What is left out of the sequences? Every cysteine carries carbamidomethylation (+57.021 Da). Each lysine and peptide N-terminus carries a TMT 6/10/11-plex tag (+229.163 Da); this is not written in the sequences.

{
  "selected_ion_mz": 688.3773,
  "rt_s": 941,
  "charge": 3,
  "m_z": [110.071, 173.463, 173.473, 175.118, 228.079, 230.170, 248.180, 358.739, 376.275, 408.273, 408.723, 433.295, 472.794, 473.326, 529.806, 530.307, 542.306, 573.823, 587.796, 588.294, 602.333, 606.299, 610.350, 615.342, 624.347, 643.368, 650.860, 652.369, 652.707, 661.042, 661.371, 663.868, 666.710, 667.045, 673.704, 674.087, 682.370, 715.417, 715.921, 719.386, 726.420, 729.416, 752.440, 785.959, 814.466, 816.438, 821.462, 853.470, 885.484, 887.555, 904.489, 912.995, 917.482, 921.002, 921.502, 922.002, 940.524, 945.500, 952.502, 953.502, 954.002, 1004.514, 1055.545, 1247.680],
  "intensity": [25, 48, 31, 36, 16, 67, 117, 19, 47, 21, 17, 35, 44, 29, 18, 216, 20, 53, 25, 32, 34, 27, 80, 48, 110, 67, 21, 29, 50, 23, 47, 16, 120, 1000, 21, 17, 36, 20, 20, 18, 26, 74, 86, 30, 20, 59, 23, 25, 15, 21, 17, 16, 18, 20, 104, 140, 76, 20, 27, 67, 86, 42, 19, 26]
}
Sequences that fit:
1. EKVEDSTPILGM[+15.9949]NR - near certain
PTMs: oxidation on M12
Elemental formula: C82[13C]8H153N21[15N]2O29S
Mass error: -1.6 ppm
Matched intensity: 58%
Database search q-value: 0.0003
Source protein: Clathrin heavy chain (CTHT_0072960, G0SHQ1)
Location: 1636-1649
Order not fixed by the main ion series: E1-K2, M12-N13
Labelled peaks: 175.12 y(1); 230.17 cleaved tag; 358.74 b(2) 2+; 408.27 b(3) 2+; 408.72 y(7) 2+; 472.79 b(4) 2+; 530.31 b(5) 2+; 542.31 y(5)-CH4SO; 573.82 b(6) 2+; 606.30 y(5); 615.34 b(7)-H2O 2+; 624.35 b(7) 2+; 663.87 b(8)-H2O 2+; 667.05 parent-CH4SO 3+; 682.37 parent-H2O 3+; 719.39 y(6); 729.42 b(9) 2+; 752.44 y(7)-CH4SO; 785.96 b(10) 2+; 814.47 b(11) 2+; 816.44 y(7); 917.48 y(8); 940.52 y(9)-CH4SO; 1004.51 y(9); 1055.55 y(10)-CH4SO; 1247.68 b(7)

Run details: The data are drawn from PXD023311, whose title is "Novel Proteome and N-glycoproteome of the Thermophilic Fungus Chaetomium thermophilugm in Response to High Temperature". Species of origin: Thermochaetoides thermophila. Sample details: strain: CGMCC 3.17990; material: mycelium; medium: CCM medium; time: 3 days growth; temperature: 30, 50 and 55 °C mixed in one TMT set; fraction: 13. Proteolytic enzyme: trypsin. Peptides were fragmented with HCD and the spectra were recorded on Q Exactive Plus.